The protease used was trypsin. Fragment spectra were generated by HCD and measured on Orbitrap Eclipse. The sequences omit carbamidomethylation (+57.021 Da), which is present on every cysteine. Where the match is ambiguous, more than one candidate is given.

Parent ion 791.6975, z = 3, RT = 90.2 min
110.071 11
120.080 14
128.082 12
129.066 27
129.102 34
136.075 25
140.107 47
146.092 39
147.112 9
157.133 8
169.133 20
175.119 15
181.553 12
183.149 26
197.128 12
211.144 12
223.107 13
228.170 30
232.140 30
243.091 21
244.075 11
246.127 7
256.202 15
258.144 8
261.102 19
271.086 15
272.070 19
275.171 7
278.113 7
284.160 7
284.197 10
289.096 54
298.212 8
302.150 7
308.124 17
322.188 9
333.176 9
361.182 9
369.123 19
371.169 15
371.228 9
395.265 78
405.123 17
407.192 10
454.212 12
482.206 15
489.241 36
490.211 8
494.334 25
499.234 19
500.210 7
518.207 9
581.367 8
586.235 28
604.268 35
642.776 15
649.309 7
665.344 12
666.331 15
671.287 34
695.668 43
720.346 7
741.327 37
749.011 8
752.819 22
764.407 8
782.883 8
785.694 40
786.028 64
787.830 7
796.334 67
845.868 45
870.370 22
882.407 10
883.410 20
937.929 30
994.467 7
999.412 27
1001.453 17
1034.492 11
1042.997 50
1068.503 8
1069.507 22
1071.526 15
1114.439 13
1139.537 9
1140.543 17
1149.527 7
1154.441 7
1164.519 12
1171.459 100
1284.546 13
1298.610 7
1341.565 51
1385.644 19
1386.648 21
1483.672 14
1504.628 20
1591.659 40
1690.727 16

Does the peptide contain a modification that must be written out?
Yes. What should be reported: propionylation on K5.

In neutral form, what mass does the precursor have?
2372.071 Da, from (m/z − 1.00728) × 3.

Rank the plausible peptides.
1. QCPLK(prop)VSYGIGDEEHDQEGR	high

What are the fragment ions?
- 1171.459: y(10)
- 395.265: PLK(prop) internal
- 796.334: y(14)++
- 786.028: prec-NH3+++
- 289.096: b(2)
- 1341.565: y(12)
- 1042.997: y(18)++
- 845.868: y(15)++
- 695.668: y(18)+++
- 785.694: prec-H2O+++
- 1591.659: y(14)
- 741.327: y(6)
- 489.241: y(4)
- 604.268: y(5)
- 671.287: y(12)++
- 232.140: y(2)
- 937.929: y(16)++
- 586.235: y(10)++
- 999.412: y(8)
- 183.149: PL-CO internal
- 136.075: immonium Y
- 494.334: PLK(prop)V internal
- 870.370: y(7)
- 752.819: y(13)++
- 1504.628: y(13)
- 369.123: b(3)-NH3
- 261.102: a(2)
- 499.234: b(4)
- 272.070: b(2)-NH3
- 308.124: SYG internal
- 1690.727: y(15)
- 666.331: b(5)-NH3
- 371.169: y(6)++
- 175.119: y(1)
- 482.206: b(4)-NH3
- 642.776: y(11)++
- 256.202: K(prop)V-CO internal
- 1071.526: b(9)-H2O
- 271.086: b(2)-H2O
- 1284.546: y(11)
- 1114.439: y(9)
- 665.344: b(5)-H2O
- 211.144: PL internal
- 1034.492: y(18)-NH3++
- 110.071: immonium H
- 284.197: K(prop)V internal
- 407.192: VSYG internal
- 361.182: y(3)
- 371.228: K(prop)VS internal
- 333.176: b(5)-H2O++
- 581.367: PLK(prop)VS internal
- 764.407: b(6)-H2O
- 749.011: y(19)+++
- 298.212: LK(prop) internal
- 994.467: y(17)++
- 1154.441: y(10)-NH3
- 500.210: y(8)++